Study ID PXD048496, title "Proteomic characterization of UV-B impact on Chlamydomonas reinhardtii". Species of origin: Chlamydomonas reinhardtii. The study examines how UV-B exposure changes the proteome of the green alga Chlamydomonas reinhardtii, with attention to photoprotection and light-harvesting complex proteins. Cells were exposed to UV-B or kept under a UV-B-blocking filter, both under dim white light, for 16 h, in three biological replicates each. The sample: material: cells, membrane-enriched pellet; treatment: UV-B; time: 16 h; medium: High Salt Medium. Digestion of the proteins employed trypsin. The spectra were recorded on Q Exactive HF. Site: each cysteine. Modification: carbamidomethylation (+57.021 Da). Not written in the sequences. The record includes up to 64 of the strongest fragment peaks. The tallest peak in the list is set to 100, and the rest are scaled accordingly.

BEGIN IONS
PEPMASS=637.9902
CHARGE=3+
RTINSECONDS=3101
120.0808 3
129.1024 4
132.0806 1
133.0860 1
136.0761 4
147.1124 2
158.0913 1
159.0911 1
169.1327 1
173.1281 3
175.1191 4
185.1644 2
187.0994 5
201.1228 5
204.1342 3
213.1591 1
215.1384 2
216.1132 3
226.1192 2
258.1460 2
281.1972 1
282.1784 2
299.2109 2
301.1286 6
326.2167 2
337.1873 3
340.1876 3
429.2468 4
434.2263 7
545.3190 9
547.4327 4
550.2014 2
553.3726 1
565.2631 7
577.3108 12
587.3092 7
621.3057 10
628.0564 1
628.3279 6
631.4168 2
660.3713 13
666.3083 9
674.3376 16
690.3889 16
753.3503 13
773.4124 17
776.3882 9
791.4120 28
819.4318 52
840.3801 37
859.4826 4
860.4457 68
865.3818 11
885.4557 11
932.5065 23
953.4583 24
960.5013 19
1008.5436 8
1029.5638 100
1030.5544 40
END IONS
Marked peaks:
y1 +K 147.1124
y2 +G 204.1342
y4 +TE 434.2263
y5 +M 565.2631
y6 +T 666.3083
y7 +S 753.3503
y8 +S 840.3801
y9 +L 953.4583
b3 +AVK 299.2109
b6 +DVF 660.3713
b7 +M 791.4120
y1-H2O 129.1024
b3-H2O 281.1972
b3-NH3 282.1784
b7-H2O 773.4124
imm F 120.0808
Top candidate: AVKDVFMPALSSTMTEGK (very high)
PTMs: none; Elemental formula: C83H138N20O27S2; Theoretical neutral mass: 1910.9482 Da; Mass error: +0.3 ppm; Bonds covered: 11 of 17; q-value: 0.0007; Protein: Dihydrolipoamide acetyltransferase component of pyruvate dehydrogenase complex (CHLRE_03g158900v5, A0A2K3DW88); Residues: 33-50; Peptide ends: one end was not made by the enzyme; Stretches of unproven order: A1-K3, D4-F6, P8-A9, T15-E16